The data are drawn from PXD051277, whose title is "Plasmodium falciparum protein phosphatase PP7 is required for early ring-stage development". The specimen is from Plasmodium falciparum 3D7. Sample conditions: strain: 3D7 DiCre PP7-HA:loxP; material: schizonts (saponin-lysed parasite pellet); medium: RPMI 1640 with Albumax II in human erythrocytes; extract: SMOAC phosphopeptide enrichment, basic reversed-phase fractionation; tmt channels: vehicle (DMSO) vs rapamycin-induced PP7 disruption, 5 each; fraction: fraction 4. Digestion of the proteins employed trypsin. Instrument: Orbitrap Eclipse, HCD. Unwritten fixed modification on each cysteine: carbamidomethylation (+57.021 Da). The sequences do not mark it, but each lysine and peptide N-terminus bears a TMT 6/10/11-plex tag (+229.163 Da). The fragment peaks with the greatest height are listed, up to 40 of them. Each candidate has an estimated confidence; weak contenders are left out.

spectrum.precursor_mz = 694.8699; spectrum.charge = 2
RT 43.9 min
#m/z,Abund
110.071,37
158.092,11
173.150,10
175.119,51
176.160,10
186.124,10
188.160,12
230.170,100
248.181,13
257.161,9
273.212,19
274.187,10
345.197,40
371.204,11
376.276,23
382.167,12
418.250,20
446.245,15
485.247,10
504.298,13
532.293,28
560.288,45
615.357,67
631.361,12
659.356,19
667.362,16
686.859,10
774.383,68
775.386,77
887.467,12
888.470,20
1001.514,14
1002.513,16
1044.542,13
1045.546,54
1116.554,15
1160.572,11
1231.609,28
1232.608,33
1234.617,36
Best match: DTNVDLNNVR
Probability correct: 99%
Modifications: only the fixed ones; Calculated mass: 1387.7258 Da; Mass error: -0.4 ppm; Bond coverage: 9 of 9; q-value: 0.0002; Neutral mass: 1387.725 Da; Residues the ladder does not order: none
Peak labels:
m/z 158.092: y1-NH3
m/z 175.119: y1
m/z 230.170: intact tag
m/z 257.161: y2-NH3
m/z 274.187: y2
m/z 345.197: b1
m/z 371.204: y3-NH3
m/z 418.250: a2
m/z 446.245: b2
m/z 485.247: y4-NH3
m/z 532.293: a3
m/z 560.288: b3
m/z 615.357: y5
m/z 631.361: a4
m/z 659.356: b4
m/z 774.383: b5
m/z 887.467: b6
m/z 1001.514: b7
m/z 1002.513: b7 M+1
m/z 1044.542: y9